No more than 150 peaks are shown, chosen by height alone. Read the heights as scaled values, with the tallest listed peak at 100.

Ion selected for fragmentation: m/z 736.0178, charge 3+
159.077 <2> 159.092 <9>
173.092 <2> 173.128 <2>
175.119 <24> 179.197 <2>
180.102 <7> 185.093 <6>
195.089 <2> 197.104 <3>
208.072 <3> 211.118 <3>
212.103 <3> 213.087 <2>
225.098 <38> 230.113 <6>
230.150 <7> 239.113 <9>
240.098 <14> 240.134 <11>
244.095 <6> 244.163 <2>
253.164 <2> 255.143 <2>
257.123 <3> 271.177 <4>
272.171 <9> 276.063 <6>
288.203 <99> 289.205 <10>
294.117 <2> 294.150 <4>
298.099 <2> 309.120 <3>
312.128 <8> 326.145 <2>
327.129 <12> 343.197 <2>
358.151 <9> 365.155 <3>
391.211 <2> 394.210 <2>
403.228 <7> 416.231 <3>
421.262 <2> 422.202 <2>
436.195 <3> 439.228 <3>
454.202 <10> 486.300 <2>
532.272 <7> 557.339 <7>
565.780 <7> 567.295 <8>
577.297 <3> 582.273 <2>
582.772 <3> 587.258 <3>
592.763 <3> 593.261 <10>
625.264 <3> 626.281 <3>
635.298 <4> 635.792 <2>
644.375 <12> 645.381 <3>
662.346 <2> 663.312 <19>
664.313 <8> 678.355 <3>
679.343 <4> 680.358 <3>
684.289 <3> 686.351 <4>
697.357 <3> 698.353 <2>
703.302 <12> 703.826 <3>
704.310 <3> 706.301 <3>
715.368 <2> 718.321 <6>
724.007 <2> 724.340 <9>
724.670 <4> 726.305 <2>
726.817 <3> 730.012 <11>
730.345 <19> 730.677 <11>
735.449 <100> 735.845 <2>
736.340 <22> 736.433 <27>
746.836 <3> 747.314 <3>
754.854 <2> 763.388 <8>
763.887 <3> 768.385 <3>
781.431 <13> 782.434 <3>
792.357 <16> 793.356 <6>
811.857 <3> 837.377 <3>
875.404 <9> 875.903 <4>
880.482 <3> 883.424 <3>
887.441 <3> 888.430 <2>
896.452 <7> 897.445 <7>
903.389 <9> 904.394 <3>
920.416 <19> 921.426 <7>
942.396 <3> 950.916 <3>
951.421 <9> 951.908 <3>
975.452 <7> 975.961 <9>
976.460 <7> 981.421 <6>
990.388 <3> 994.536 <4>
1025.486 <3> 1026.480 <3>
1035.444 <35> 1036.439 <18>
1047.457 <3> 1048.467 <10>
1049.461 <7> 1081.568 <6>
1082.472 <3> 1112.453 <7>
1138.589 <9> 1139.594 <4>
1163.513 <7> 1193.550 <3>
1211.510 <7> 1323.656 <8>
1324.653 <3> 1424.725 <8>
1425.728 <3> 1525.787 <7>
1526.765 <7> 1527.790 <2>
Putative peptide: QQSLKEAEEKDQEMEDLR
Probability: 0.99
Theoretical neutral mass: 2205.0219 Da; Intensity explained: 41%; Organism: Dreissena polymorpha
Fragment assignments: 175.119: y1; 288.203: y2; 403.228: y3; 532.272: y4; 663.312: y5; 792.357: y6; 920.416: y7; 1035.444: y8; 582.273: y9^2; 746.836: y12^2; 875.404: y14^2; 975.452: y16^2; 257.123: b2; 271.177: y2-NH3; 903.389: y7-NH3; 239.113: b2-H2O; 240.098: b2-NH3; 326.145: b3-H2O; 327.129: b3-NH3; 439.228: b4-H2O; 697.357: b6-NH3; 768.385: b7-NH3; 896.452: b8-H2O; 1025.486: b9-H2O; 577.297: b10-H2O^2; 635.298: b11-NH3^2; 950.916: b16-H2O^2; 951.421: b16-NH3^2; 730.012: precursor-H2O^3; 730.345: precursor-NH3^3; 244.095: internal-DQ; 289.205: y2 iso1; 582.772: y9^2 iso1; 664.313: y5 iso1; 730.677: precursor-NH3^3 iso1; 793.356: y6 iso1; 875.903: y14^2 iso1; 904.394: y7-NH3 iso1; 921.426: y7 iso1; 975.961: y16^2 iso1; 976.460: y16^2 iso2; 1036.439: y8 iso1

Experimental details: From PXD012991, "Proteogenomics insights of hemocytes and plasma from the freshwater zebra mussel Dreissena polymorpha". Sample species: Dreissena polymorpha. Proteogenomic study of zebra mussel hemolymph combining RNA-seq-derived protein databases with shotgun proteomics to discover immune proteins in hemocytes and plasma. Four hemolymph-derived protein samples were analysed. The peptides come from proteins digested with trypsin. The measurements were made on Q Exactive.